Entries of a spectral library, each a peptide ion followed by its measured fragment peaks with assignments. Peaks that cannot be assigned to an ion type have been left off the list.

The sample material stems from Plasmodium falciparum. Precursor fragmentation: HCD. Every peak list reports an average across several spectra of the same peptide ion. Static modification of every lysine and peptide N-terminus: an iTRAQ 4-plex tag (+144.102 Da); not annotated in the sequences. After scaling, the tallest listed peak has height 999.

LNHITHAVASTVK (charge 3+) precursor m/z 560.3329
[110.072, 781] "H immonium"
[143.118, 66] "int(AV-CO)"
[145.108, 366] "tag ion"
[171.113, 62] "int(AV)"
[181.109, 49] "int(HA-CO)"
[209.104, 111] "int(HA)"
[211.120, 131] "int(TH-CO)"
[230.199, 104] "a1"
[239.115, 74] "int(TH)"
[252.111, 50] "int(NH)"
[258.194, 165] "b1"
[291.216, 999] "y1"
[310.152, 72] "int(THA)"
[353.213, 85] "b5-H2O 2+"
[362.219, 99] "b5 2+"
[365.195, 78] "int(NHI)"
[372.238, 262] "b2"
[390.285, 302] "y2"
[421.743, 301] "b6-H2O 2+"
[430.748, 633] "b6 2+"
[457.263, 71] "b7-H2O 2+"
[466.267, 568] "b7 2+"
[478.788, 53] "y8 2+"
[481.302, 257] "a3"
[491.333, 222] "y3"
[509.297, 429] "b3"
[515.801, 110] "b8 2+"
[551.321, 87] "b9 2+"
[578.365, 427] "y4"
[594.387, 77] "a4"
[622.382, 264] "b4"
[631.391, 48] "y5-H2O"
[649.403, 577] "y5"
[705.419, 344] "b5-H2O"
[723.431, 144] "b5"
[748.473, 342] "y6"
[819.509, 234] "y7"
[956.573, 54] "y8"
Probability: 99%

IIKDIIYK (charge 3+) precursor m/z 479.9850
[136.076, 32] "Y immonium"
[145.109, 93] "tag ion"
[230.198, 19] "a1"
[258.193, 22] "b1"
[291.215, 225] "y1"
[322.241, 79] "b3 2+"
[379.754, 999] "b4 2+"
[388.231, 40] "int(KD)"
[436.297, 125] "b5 2+"
[454.279, 447] "y2"
[492.838, 62] "b6 2+"
[501.316, 86] "int(IKD)"
[534.339, 128] "y6 2+"
[567.363, 237] "y3"
[590.881, 230] "y7 2+"
[614.400, 165] "int(IKDI)"
[680.447, 206] "y4"
[795.474, 46] "y5"
[871.586, 24] "b5"
Probability: 99%